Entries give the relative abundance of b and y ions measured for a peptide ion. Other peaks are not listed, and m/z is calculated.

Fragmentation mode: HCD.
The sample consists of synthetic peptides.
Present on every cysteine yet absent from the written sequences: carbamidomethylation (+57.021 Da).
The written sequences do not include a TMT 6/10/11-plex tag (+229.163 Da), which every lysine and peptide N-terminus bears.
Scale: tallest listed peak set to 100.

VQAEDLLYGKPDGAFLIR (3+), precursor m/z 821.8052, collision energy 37
<pre>
676.414 (I=100) (y6)
772.404 (I=65) (b5)
175.119 (I=55) (y1)
888.494 (I=47) (y8)
788.461 (I=44) (b10^2)
329.239 (I=43) (b1)
894.501 (I=35) (b12^2)
846.506 (I=31) (y13^2)
885.488 (I=30) (b6)
457.297 (I=27) (b2)
998.572 (I=20) (b7)
733.422 (I=18) (y11^2)
651.890 (I=16) (y10^2)
657.377 (I=13) (b4)
1032.064 (I=13) (b15^2)
528.334 (I=12) (b3)
789.964 (I=10) (y12^2)
958.530 (I=10) (b14^2)
1302.773 (I=10) (y10)
1068.089 (I=9) (y17^2)
1088.606 (I=8) (b16^2)
1145.148 (I=8) (b17^2)
1161.635 (I=7) (b8)
1465.836 (I=7) (y11)
623.379 (I=6) (y9^2)
791.441 (I=6) (y7)
1004.059 (I=6) (y16^2)
288.203 (I=5) (y2)
904.019 (I=5) (y14^2)
401.287 (I=4) (y3)
923.012 (I=4) (b13^2)
968.541 (I=4) (y15^2)
548.355 (I=3) (y4)
1218.657 (I=3) (b9)
619.393 (I=2) (y5)
1578.921 (I=2) (y12)
1245.752 (I=1) (y9)
</pre>

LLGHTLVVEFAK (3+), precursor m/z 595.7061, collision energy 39
<pre>
376.237 (I=100) (b5^2)
325.713 (I=53) (b4^2)
447.313 (I=32) (y2)
432.779 (I=31) (b6^2)
594.381 (I=27) (y3)
513.360 (I=22) (b3)
723.424 (I=22) (y4)
822.492 (I=19) (y5)
376.276 (I=16) (y1)
482.313 (I=15) (b7^2)
650.419 (I=8) (b4)
921.561 (I=8) (y6)
343.254 (I=4) (b1)
456.338 (I=4) (b2)
705.421 (I=3) (b11^2)
751.466 (I=3) (b5)
531.847 (I=2) (b8^2)
596.369 (I=2) (b9^2)
864.550 (I=2) (b6)
963.619 (I=1) (b7)
1034.645 (I=1) (y7)
</pre>

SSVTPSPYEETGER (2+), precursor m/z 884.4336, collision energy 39
<pre>
404.234 (I=100) (b2)
503.303 (I=78) (b3)
604.350 (I=73) (b4)
175.119 (I=71) (y1)
317.202 (I=55) (b1)
462.231 (I=53) (y4)
1164.517 (I=40) (y10)
788.435 (I=27) (b6)
591.273 (I=26) (y5)
361.183 (I=14) (y3)
980.432 (I=14) (y8)
1265.564 (I=11) (y11)
720.316 (I=5) (y6)
1067.464 (I=5) (y9)
304.162 (I=4) (y2)
1048.551 (I=4) (b8)
1177.594 (I=4) (b9)
490.720 (I=3) (y8^2)
883.379 (I=3) (y7)
1364.633 (I=3) (y12)
1451.665 (I=3) (y13)
1306.636 (I=2) (b10)
534.236 (I=1) (y9^2)
701.403 (I=1) (b5)
1593.748 (I=1) (b13)
</pre>

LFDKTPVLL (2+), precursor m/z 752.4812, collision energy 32
<pre>
630.392 (I=100) (b7^2)
686.934 (I=73) (b8^2)
532.331 (I=33) (b5^2)
605.350 (I=27) (b3)
899.613 (I=16) (y6)
343.254 (I=15) (b1)
1063.655 (I=9) (b5)
481.807 (I=8) (b4^2)
1161.708 (I=8) (y8)
441.307 (I=6) (y4)
1014.640 (I=5) (y7)
490.323 (I=4) (b2)
581.358 (I=4) (y8^2)
245.186 (I=3) (y2)
580.858 (I=3) (b6^2)
962.608 (I=3) (b4)
344.254 (I=2) (y3)
1259.776 (I=2) (b7)
</pre>

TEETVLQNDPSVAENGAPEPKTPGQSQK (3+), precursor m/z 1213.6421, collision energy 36
<pre>
1259.632 (I=100) (b9)
714.932 (I=88) (y9^2)
873.499 (I=84) (y6)
789.419 (I=77) (b5)
827.980 (I=65) (y11^2)
902.503 (I=53) (b6)
690.351 (I=45) (b4)
1190.647 (I=43) (y19^2)
1428.858 (I=43) (y9)
1030.562 (I=40) (b7)
1654.953 (I=35) (y11)
974.547 (I=25) (y7)
589.303 (I=18) (b3)
1144.605 (I=17) (b8)
1049.071 (I=15) (y16^2)
376.276 (I=14) (y1)
949.031 (I=14) (y14^2)
863.499 (I=13) (y12^2)
591.366 (I=12) (y3)
460.260 (I=11) (b2)
892.009 (I=9) (y13^2)
1425.754 (I=9) (y23^2)
331.218 (I=7) (b1)
776.446 (I=6) (y5)
1443.716 (I=6) (b11)
1524.780 (I=6) (b25^2)
504.334 (I=5) (y2)
1013.552 (I=5) (y15^2)
1248.161 (I=5) (y20^2)
1383.714 (I=5) (b22^2)
1742.865 (I=4) (b14)
719.425 (I=3) (y4)
1142.121 (I=3) (y18^2)
1333.190 (I=3) (b21^2)
</pre>